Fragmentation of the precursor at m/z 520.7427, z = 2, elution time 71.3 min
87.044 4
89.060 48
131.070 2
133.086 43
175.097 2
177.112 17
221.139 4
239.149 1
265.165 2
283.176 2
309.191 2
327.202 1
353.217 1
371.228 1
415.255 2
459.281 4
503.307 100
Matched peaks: -
Top hit: ALDEYTSEL - 0.60

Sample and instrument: Origin (species): Homo sapiens. Enzyme: none (no digestion step). The instrument in this experiment was Orbitrap Fusion.